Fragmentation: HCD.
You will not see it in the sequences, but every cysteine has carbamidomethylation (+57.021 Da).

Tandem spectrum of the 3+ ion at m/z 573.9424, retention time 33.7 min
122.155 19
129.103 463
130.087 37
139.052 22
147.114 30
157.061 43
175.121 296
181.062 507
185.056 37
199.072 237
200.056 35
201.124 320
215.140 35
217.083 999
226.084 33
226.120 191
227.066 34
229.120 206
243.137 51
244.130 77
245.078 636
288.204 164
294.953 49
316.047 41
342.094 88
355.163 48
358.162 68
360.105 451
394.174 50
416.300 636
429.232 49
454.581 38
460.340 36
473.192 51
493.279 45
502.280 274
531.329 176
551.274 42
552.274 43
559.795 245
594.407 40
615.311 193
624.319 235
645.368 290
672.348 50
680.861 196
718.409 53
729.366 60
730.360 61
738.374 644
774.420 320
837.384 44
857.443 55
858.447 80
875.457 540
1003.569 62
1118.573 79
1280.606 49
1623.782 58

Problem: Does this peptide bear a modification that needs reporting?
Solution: No, none to report.

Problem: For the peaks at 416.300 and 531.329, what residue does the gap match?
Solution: A residue mass of 115.027, that of aspartate (D), matches the observed gap of 115.029.

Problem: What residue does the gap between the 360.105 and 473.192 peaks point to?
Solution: With a residue mass of 113.084, leucine or isoleucine (L/I) matches the gap of 113.087.

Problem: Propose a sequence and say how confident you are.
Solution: DEDLEDKTENDKIR, probability 0.99

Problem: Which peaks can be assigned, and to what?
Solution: 175.121 -> y1, 201.124 -> DL-CO internal, 215.140 -> LE-CO internal, 217.083 -> a2, 227.066 -> b2-H2O, 229.120 -> DL internal, 243.137 -> LE internal, 244.130 -> DK internal, 245.078 -> b2, 288.204 -> y2, 342.094 -> b3-H2O, 358.162 -> EDL internal, 360.105 -> b3, 416.300 -> y3, 429.232 -> y7-H2O++, 473.192 -> b4, 493.279 -> y8-H2O++, 502.280 -> y8++, 531.329 -> y4, 551.274 -> y9-NH3++, 559.795 -> y9++, 615.311 -> y10-H2O++, 624.319 -> y10++, 645.368 -> y5, 672.348 -> y11-NH3++, 680.861 -> y11++, 729.366 -> y12-H2O++, 738.374 -> y12++, 774.420 -> y6, 857.443 -> y7-H2O, 858.447 -> y7-NH3, 875.457 -> y7, 1003.569 -> y8, 1118.573 -> y9